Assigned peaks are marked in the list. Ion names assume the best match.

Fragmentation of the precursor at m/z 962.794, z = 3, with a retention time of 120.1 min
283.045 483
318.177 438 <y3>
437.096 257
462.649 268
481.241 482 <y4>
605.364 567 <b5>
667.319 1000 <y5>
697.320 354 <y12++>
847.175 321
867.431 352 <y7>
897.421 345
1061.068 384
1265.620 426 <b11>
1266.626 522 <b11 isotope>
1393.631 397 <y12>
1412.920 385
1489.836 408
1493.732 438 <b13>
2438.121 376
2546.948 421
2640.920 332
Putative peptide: KLSYITLDTDDIDPEGNETVWYNGK
Assignment confidence: fairly high
PTMs: none | Share of listed intensity explained: 56% | Backbone bonds with an ion: 7 of 24 | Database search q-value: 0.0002 | From protein: Dimethylglycine dehydrogenase, mitochondrial (DMGDH, A0A671VKX2) | Position in protein: 776-800 | Protein's organism: Sparus aurata | Order not shown by the fragments: K1-I5, T6-D11, I12-D13, P14-E18, T19-V20, N23-K25

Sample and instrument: Organism of origin: Sparus aurata. The sample: material: liver; trial: hypoxia; time: 48 h. The protease here was trypsin. Tandem mass spectra were obtained on Q Exactive.